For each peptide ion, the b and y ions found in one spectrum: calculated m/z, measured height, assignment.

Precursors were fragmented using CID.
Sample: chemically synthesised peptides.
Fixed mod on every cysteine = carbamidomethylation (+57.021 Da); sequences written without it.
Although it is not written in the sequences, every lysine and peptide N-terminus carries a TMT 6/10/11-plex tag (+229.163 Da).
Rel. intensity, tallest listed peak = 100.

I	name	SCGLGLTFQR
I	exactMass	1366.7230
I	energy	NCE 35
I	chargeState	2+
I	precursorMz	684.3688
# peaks
(303.178,9) (y2), (317.202,25) (b1), (450.246,30) (y3), (477.233,25) (b2), (534.254,23) (b3),
(551.294,30) (y4), (647.338,70) (b4), (664.378,42) (y5), (704.360,96) (b5), (721.399,63) (y6),
(817.444,100) (b6), (834.483,37) (y7), (891.505,40) (y8), (918.492,88) (b7), (1051.535,56) (y9),
(1065.560,32) (b8), (1193.619,70) (b9)

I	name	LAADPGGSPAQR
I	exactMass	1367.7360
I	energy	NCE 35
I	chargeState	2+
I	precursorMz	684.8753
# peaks
(343.254,4) (b1), (385.201,1) (y8^2+), (414.291,3) (b2), (471.267,2) (y4), (485.328,3) (b3),
(600.355,94) (b4), (769.395,100) (y8), (884.422,2) (y9), (898.483,3) (b8), (955.459,1) (y10),
(1026.496,4) (y11), (1194.632,1) (b11)

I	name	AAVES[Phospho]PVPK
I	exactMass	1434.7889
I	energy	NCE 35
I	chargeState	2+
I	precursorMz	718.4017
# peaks
(301.207,1) (b1), (376.276,3) (y1), (471.313,1) (b3), (473.328,11) (y2), (572.397,2) (y3),
(600.355,2) (b4), (669.450,100) (y4), (963.475,4) (b7)

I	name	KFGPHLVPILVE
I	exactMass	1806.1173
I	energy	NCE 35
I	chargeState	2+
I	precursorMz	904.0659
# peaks
(570.350,65) (y5), (587.428,5) (b1), (619.395,100) (b7^2+), (667.921,10) (b8^2+), (669.418,3) (y6),
(724.463,45) (b9^2+), (734.497,3) (b2), (781.005,69) (b10^2+), (782.502,2) (y7), (791.518,4) (b3),
(830.539,49) (b11^2+), (1025.630,6) (b5), (1073.635,1) (y10), (1138.714,14) (b6), (1220.704,2) (y11),
(1237.782,69) (b7)

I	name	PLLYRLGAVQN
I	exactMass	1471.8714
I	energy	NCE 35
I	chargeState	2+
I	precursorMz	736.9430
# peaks
(436.781,2) (b5^2+), (440.307,4) (b2), (493.323,1) (b6^2+), (521.834,1) (b7^2+), (553.391,6) (b3),
(557.353,8) (b8^2+), (573.835,1) (y10^2+), (601.330,2) (y6), (606.887,11) (b9^2+), (670.916,100) (b10^2+),
(716.454,4) (b4), (757.432,3) (y7), (872.556,2) (b5), (920.495,5) (y8), (985.640,2) (b6),
(1033.579,2) (y9), (1113.698,3) (b8), (1146.663,2) (y10), (1212.767,3) (b9)

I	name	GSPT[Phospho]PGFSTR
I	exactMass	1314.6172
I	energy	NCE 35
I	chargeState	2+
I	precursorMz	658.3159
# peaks
(276.167,2) (y2), (287.192,2) (b1), (363.199,4) (y3), (374.224,10) (b2), (471.276,4) (b3),
(471.708,2) (y8^2+), (510.267,5) (y4), (567.289,5) (y5), (664.341,100) (y6), (806.365,2) (b6),
(845.355,3) (y7), (942.408,4) (y8), (953.433,3) (b7)

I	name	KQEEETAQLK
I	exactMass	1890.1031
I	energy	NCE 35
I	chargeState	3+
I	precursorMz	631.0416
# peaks
(294.218,4) (b1^2+), (344.731,7) (y4^2+), (358.247,7) (b2^2+), (376.276,50) (y1), (395.255,2) (y5^2+),
(422.768,33) (b3^2+), (487.290,47) (b4^2+), (489.360,45) (y2), (524.298,2) (y7^2+), (551.811,85) (b5^2+),
(587.428,22) (b1), (588.819,34) (y8^2+), (602.335,77) (b6^2+), (617.418,68) (y3), (637.853,9) (b7^2+),
(688.456,41) (y4), (701.883,100) (b8^2+), (715.487,4) (b2), (758.425,41) (b9^2+), (789.503,29) (y5),
(844.529,4) (b3), (918.546,21) (y6), (973.572,3) (b4), (1047.588,9) (y7), (1102.615,7) (b5),
(1176.631,2) (y8), (1203.662,1) (b6), (1274.699,4) (b7), (1304.690,2) (y9), (1402.758,2) (b8)

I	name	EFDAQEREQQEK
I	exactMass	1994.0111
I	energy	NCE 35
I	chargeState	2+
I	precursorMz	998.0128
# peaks
(359.213,6) (b1), (376.276,12) (y1), (505.318,6) (y2), (506.281,5) (b2), (523.793,5) (y6^2+),
(621.308,51) (b3), (633.377,5) (y3), (652.344,1) (y8^2+), (687.862,100) (y9^2+), (692.345,5) (b4),
(745.857,7) (b10^2+), (761.435,9) (y4), (810.379,14) (b11^2+), (818.910,40) (y11^2+), (820.404,13) (b5),
(890.478,11) (y5), (949.446,16) (b6), (1046.579,21) (y6), (1105.548,5) (b7), (1175.622,5) (y7),
(1234.590,8) (b8), (1303.680,2) (y8), (1362.649,5) (b9), (1374.718,43) (y9), (1489.744,3) (y10),
(1490.707,5) (b10), (1619.750,11) (b11), (1636.813,6) (y11)